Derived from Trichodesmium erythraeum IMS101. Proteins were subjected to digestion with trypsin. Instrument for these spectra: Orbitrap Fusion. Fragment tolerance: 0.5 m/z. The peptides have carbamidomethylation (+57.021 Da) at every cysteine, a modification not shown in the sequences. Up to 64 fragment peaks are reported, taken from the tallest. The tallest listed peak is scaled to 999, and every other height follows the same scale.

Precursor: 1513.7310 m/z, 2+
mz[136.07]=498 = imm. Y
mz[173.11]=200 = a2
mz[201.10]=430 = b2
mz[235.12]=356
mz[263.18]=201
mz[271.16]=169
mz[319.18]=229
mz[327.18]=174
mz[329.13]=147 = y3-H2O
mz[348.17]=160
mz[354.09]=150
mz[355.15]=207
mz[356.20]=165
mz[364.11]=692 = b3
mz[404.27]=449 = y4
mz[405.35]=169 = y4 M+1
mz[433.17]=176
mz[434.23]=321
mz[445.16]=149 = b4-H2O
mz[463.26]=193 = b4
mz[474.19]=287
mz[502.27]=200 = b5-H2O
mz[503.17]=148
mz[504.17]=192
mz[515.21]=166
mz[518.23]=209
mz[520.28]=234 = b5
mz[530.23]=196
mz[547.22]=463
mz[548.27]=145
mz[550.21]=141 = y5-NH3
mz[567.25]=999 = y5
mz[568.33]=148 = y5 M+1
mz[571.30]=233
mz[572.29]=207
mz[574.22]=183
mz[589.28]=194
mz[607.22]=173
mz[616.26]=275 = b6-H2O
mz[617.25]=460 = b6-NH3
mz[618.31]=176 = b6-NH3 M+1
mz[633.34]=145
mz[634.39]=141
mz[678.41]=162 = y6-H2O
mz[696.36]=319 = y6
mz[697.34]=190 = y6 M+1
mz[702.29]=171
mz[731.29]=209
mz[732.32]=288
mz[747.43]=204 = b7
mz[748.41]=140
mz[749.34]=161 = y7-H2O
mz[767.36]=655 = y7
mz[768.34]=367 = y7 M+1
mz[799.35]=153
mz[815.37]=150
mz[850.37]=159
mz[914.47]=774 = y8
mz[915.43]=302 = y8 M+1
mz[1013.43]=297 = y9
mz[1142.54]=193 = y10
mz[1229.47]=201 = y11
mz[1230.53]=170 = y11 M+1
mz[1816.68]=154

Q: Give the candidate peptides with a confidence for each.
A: SIYVGNLSYDVTQEDLSEVFAEYGTVK, probability 0.99

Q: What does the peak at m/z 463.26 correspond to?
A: The ion b4 accounts for m/z 463.26: the first 4 residues (SIYV), charge 1+.

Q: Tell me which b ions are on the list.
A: b2, b3, b4, b5 and b7.